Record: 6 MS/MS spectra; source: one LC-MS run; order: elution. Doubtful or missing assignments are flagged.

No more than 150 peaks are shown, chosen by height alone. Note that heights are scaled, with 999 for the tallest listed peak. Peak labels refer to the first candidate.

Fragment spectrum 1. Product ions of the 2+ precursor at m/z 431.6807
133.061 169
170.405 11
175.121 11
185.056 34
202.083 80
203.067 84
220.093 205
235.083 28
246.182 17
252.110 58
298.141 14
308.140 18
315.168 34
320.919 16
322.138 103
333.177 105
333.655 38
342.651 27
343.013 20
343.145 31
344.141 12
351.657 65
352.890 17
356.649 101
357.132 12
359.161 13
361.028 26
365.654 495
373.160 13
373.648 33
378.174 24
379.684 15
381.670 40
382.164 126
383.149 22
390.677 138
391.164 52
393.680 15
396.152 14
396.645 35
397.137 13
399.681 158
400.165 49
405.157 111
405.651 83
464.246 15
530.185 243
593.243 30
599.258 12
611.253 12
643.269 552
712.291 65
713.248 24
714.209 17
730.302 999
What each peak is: 133.06 [y1], 220.09 [y2], 333.18 [y3], 611.25 [y5], 252.11 [b2], 383.15 [b3], 530.19 [b4], 643.27 [b5], 322.14 [b5++], 730.30 [b6], 365.65 [b6++], 202.08 [y2-H2O], 203.07 [y2-NH3], 315.17 [y3-H2O], 593.24 [y5-H2O], 235.08 [b2-NH3], 712.29 [b6-H2O], 356.65 [b6-H2O++], 399.68 [p-CH4SO++]
Proposed peptide: NHMM[Oxidation]LSN (prob. 90%); NHM[Oxidation]MLSN (prob. 5%)
The doubt is over which residue is modified.
Share of listed intensity explained: 75%
Protein match: Merozoite surface protein MSA180 (PF3D7_1014100, Q8IJQ4)
Position in protein: 1221-1227

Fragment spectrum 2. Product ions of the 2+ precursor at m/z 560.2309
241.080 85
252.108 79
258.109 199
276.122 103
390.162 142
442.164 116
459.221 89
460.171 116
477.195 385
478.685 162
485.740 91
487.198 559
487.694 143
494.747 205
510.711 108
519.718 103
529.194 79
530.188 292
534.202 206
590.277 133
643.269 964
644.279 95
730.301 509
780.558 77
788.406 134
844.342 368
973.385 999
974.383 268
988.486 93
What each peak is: 276.12 [y2], 390.16 [y3], 477.20 [y4], 590.28 [y5], 252.11 [b2], 530.19 [b4], 643.27 [b5], 730.30 [b6], 844.34 [b7], 973.39 [b8], 487.20 [b8++], 258.11 [y2-H2O], 460.17 [y4-NH3], 478.69 [b8-NH3++], 974.38 [b8 iso1]
Proposed peptide: NHM[Oxidation]MLSNEQ (prob. 65%); NHMM[Oxidation]LSNEQ (prob. 30%)
The doubt is over which residue is modified.
Protein match: Merozoite surface protein MSA180 (PF3D7_1014100, Q8IJQ4)
Position in protein: 1221-1229

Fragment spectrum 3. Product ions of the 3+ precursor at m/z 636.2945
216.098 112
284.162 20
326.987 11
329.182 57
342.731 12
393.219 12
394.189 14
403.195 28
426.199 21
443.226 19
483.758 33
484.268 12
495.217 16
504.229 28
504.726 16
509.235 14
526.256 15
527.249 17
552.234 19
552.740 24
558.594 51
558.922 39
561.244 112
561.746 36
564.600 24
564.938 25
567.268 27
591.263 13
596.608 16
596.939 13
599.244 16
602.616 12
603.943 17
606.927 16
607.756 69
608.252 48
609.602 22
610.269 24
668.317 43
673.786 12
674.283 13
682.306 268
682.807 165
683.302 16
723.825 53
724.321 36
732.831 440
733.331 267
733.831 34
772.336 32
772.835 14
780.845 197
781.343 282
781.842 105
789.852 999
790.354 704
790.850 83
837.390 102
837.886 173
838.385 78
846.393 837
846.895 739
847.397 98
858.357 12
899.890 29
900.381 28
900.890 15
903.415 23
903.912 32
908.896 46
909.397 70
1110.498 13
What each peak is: 567.27 [y4], 668.32 [y5], 403.20 [y6++], 561.24 [y9++], 682.31 [y11++], 732.83 [y12++], 789.85 [y13++], 846.39 [y14++], 564.60 [y14+++], 903.42 [y15++], 602.62 [y15+++], 216.10 [b2], 329.18 [b3], 443.23 [b4], 394.19 [y6-H2O++], 495.22 [y8-H2O++], 552.23 [y9-H2O++], 723.83 [y12-H2O++], 780.85 [y13-H2O++], 781.34 [y13-NH3++], 837.39 [y14-H2O++], 837.89 [y14-NH3++], 426.20 [b4-NH3], 526.26 [b5-H2O], 527.25 [b5-NH3], 552.74 [y9-H2O++ iso1], 561.75 [y9++ iso1], 564.94 [y14+++ iso1], 682.81 [y11++ iso1], 724.32 [y12-H2O++ iso1], 733.33 [y12++ iso1], 733.83 [y12++ iso2], 781.84 [y13-NH3++ iso1], 790.35 [y13++ iso1], 790.85 [y13++ iso2], 838.39 [y14-NH3++ iso1], 846.90 [y14++ iso1], 847.40 [y14++ iso2], 903.91 [y15++ iso1]
Proposed peptide: TNINTLENSDHTC[Propionamide]FAR (prob. 75%)

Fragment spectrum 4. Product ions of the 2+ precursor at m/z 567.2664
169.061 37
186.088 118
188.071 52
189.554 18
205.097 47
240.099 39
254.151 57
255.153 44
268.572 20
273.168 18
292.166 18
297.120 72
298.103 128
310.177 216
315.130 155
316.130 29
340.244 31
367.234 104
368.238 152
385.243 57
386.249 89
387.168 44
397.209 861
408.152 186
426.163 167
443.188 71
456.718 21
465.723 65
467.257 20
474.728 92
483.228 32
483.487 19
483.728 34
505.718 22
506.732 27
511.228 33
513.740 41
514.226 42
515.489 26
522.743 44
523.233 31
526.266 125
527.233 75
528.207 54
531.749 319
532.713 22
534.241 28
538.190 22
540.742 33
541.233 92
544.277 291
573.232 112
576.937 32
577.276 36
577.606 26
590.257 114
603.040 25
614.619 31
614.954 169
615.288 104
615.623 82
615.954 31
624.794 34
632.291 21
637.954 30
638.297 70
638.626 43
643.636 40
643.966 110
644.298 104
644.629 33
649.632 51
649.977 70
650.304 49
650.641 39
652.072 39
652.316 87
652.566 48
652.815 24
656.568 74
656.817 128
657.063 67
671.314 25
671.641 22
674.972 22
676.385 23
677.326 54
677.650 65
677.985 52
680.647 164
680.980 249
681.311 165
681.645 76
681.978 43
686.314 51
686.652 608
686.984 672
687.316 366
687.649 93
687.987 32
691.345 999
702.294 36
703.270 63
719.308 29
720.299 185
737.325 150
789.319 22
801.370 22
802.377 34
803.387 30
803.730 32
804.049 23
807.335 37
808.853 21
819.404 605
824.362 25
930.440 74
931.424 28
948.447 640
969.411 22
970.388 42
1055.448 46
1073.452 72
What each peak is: 310.18 [y2], 397.21 [y3], 544.28 [y4], 691.35 [y5], 819.40 [y6], 948.45 [y7], 474.73 [y7++], 531.75 [y8++], 186.09 [b2], 315.13 [b3], 443.19 [b4], 590.26 [b5], 737.33 [b6], 824.36 [b7], 292.17 [y2-H2O], 526.27 [y4-H2O], 802.38 [y6-NH3], 930.44 [y7-H2O], 931.42 [y7-NH3], 465.72 [y7-H2O++], 522.74 [y8-H2O++], 523.23 [y8-NH3++], 169.06 [b2-NH3], 297.12 [b3-H2O], 298.10 [b3-NH3], 426.16 [b4-NH3], 573.23 [b5-NH3], 719.31 [b6-H2O], 720.30 [b6-NH3], 807.34 [b7-NH3], 969.41 [b8-H2O], 970.39 [b8-NH3], 803.39 [y6-NH3 iso1]
Proposed peptide: ANQ[Deamidated]QFFSYK (prob. 99%)
Share of listed intensity explained: 48%
Protein match: Merozoite surface protein MSA180 (PF3D7_1014100, Q8IJQ4)
Position in protein: 1406-1414

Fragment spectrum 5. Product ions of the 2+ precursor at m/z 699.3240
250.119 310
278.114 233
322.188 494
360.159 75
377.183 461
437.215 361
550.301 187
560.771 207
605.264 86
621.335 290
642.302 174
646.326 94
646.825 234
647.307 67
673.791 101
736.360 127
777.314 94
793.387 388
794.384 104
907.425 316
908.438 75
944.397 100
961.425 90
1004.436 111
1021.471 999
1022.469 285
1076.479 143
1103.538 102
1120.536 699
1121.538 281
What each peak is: 322.19 [y2], 437.22 [y3], 550.30 [y4], 621.34 [y5], 736.36 [y6], 793.39 [y7], 907.43 [y8], 1021.47 [y9], 1120.54 [y10], 560.77 [y10++], 642.30 [y11++], 278.11 [b2], 377.18 [b3], 605.26 [b5], 777.31 [b7], 961.43 [b9], 1076.48 [b10], 1004.44 [y9-NH3], 360.16 [b3-NH3], 944.40 [b9-NH3], 250.12 [a2], 794.38 [y7 iso1], 1022.47 [y9 iso1], 1121.54 [y10 iso1]
Proposed peptide: NYVNNGDALDFR (prob. 99%)
Share of listed intensity explained: 91%
Protein match: Merozoite surface protein MSA180 (PF3D7_1014100, Q8IJQ4)
Position in protein: 1442-1453

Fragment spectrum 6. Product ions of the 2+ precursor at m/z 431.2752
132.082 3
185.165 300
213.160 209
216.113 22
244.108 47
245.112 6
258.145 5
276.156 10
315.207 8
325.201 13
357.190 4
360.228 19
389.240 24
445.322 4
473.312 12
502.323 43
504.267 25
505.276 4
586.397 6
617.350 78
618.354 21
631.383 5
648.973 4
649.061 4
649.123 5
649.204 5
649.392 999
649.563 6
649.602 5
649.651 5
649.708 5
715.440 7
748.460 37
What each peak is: 276.16 [y2], 389.24 [y3], 502.32 [y4], 649.39 [y5], 325.20 [y5++], 748.46 [y6], 213.16 [b2], 360.23 [b3], 473.31 [b4], 586.40 [b5], 715.44 [b6], 258.15 [y2-H2O], 631.38 [y5-H2O], 185.17 [a2]
Proposed peptide: LVFLLEK (prob. 99%)
Share of listed intensity explained: 87%
Protein match: Merozoite surface protein MSA180 (PF3D7_1014100, Q8IJQ4)
Position in protein: 1174-1180

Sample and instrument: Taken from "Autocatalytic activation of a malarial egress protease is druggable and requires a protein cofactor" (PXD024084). This one is from Plasmodium falciparum 3D7. The study examines how the malaria parasite egress protease SERA6 is activated at egress. Internally HA-tagged SERA6 (SERA6-mTAP) was immunoprecipitated from schizonts sampled over the course of egress. Coomassie-stained gel bands were analysed by peptide mapping to define the processed SERA6 species and co-purifying proteins. Schizont lysates were immunoprecipitated with anti-HA magnetic beads, separated by SDS-PAGE, and Coomassie bands were excised and digested in-gel with trypsin. Nano-LC on a C18 EasySpray column, DDA on an Orbitrap Fusion Lumos. Cleavage enzyme: trypsin. Fragmentation: CID; instrument: Orbitrap Fusion Lumos.